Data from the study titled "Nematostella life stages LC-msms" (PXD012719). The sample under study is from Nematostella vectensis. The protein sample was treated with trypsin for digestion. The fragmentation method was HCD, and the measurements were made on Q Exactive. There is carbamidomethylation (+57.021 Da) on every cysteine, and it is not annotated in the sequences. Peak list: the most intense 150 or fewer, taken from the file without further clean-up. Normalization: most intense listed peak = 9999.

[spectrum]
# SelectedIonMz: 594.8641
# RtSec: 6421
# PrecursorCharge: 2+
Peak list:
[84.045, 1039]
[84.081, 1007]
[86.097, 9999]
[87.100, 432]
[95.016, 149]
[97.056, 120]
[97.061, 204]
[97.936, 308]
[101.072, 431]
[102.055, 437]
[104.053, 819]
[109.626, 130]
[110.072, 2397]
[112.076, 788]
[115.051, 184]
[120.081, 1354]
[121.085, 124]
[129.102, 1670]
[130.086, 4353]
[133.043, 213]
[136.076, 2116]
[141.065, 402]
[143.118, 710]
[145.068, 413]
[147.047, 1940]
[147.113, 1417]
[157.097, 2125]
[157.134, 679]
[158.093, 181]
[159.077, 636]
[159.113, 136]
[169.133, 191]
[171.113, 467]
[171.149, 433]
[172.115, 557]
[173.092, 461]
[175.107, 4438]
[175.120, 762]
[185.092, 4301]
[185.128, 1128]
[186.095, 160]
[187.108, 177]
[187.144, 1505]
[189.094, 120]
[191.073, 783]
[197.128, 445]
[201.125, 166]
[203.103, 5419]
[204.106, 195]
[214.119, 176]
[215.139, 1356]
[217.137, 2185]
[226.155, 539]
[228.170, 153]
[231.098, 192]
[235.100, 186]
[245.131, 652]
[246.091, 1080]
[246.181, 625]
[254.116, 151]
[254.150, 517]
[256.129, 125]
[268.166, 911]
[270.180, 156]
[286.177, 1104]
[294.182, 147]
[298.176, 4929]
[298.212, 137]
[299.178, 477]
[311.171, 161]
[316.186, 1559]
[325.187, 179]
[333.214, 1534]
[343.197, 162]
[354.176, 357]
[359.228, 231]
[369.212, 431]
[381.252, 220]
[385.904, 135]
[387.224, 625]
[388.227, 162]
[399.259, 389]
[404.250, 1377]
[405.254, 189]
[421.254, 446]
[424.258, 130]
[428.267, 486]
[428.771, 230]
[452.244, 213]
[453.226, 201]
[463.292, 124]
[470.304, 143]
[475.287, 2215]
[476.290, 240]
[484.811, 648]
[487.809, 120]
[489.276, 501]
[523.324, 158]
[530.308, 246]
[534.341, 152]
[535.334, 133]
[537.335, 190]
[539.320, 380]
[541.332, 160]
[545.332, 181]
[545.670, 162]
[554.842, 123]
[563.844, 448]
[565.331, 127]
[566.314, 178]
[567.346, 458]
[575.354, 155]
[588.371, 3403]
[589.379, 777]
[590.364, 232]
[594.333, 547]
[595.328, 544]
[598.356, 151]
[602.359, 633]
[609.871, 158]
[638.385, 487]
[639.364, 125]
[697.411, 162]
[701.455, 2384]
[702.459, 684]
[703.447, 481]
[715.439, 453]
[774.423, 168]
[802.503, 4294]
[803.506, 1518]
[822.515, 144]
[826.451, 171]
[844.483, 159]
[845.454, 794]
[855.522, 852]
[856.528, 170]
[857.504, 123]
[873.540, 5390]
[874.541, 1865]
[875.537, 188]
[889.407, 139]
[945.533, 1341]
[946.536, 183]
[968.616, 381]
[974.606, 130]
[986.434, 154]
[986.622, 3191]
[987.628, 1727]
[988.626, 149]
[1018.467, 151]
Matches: {"TTLATLLAASVK": "near certain"}
Mods: none; Precursor error: +0.9 ppm; Intensity explained: 68%; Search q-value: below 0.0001; Protein match: Dynein heavy chain, cytoplasmic (NEMVEDRAFT_v1g241316, A7RXA1); Position in protein: 1717-1728; Precursor neutral mass: 1187.714 Da
Peak assignments: imm(K-NH3) 84.081; imm(L/I) 86.097; imm(L/I)+i 87.100; y(1)-H2O 129.102; y(1)-NH3 130.086; internal AS-H2O 141.065; y(1) 147.113; internal LA-CO 157.134; internal AS 159.077; internal SV-CO 159.113; internal AT 173.092; a(2) 175.107; b(2)-H2O 185.092; internal LA 185.128; b(2)-H2O+i 186.095; internal SV 187.108; internal TL-CO 187.144; internal TL-H2O 197.128; b(2) 203.103; b(2)+i 204.106; internal TL 215.139; y(2)-H2O 228.170; y(2) 246.181; y(6)-NH3^2 286.177; b(3)-H2O 298.176; internal LLA 298.212; b(3)-H2O+i 299.178; b(3) 316.186; y(3) 333.214; internal LAAS 343.197; a(4) 359.228; b(4)-H2O 369.212; b(4) 387.224; b(4)+i 388.227; internal LATL 399.259; y(4) 404.250; y(4)+i 405.254; y(9)-H2O^2 428.267; y(9)-H2O^2+i 428.771; y(5) 475.287; y(5)+i 476.290; y(10)-H2O^2 484.811; y(11)-H2O^2 535.334; y(6) 588.371; y(6)+i 589.379; y(7) 701.455; y(7)+i 702.459; y(8) 802.503; y(8)+i 803.506; y(9)-H2O 855.522; y(9)-H2O+i 856.528; y(9) 873.540; y(9)+i 874.541; y(9)+2i 875.537; y(10)-H2O 968.616; y(10) 986.622; y(10)+i 987.628; y(10)+2i 988.626